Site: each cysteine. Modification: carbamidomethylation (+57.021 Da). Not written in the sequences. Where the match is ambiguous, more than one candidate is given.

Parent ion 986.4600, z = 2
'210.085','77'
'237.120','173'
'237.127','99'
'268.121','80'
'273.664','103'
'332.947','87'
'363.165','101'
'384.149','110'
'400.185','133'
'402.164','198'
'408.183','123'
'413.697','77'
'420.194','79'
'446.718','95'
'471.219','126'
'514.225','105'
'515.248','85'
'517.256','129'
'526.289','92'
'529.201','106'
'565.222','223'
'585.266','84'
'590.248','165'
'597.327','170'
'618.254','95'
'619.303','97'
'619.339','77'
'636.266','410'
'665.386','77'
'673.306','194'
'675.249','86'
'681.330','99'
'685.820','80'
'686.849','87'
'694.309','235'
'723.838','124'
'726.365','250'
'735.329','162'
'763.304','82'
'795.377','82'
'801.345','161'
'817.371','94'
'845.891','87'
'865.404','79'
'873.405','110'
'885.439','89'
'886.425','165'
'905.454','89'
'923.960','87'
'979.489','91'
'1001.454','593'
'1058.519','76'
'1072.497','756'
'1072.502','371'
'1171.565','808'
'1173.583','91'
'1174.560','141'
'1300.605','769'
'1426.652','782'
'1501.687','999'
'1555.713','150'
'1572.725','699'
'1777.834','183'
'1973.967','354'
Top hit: LPVSEAEM[+15.9949]QAVESGGAYAF (firm, 99%)
Molecular formula: C86H130N20O31S
Monoisotopic mass: 1970.8932 Da
Matched intensity: 54%
Bonds covered: 12 of 18
Taxon: Schizosaccharomyces pombe
Precursor neutral mass: 1970.905 Da
Order taken from the database: L1-E5, A18-F19
Marked peaks: 1501.687 [b15] | 1171.565 [b11] | 1426.652 [b14-18] | 1300.605 [b12] | 1072.497 [b10] | 1572.725 [b16] | 1001.454 [b9] | 726.365 [b7] | 237.120 [y2] | 597.327 [b6] | 801.345 [y8] | 1555.713 [b16-17] | 400.185 [y3] | 471.219 [y4] | 873.405 [b8] | 363.165 [GAYA internal] | 526.289 [b5] | 585.266 [y6]

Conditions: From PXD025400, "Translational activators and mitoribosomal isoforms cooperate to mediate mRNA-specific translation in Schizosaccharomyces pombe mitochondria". The specimen is from Schizosaccharomyces pombe 927. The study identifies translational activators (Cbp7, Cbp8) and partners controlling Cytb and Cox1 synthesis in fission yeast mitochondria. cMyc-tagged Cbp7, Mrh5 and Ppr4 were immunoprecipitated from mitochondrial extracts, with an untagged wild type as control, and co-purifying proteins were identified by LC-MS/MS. Sample conditions: material: mitochondria; extract: anti-cMyc immunoprecipitate. The protease here was trypsin. The experiment used timsTOF Pro as its mass spectrometer.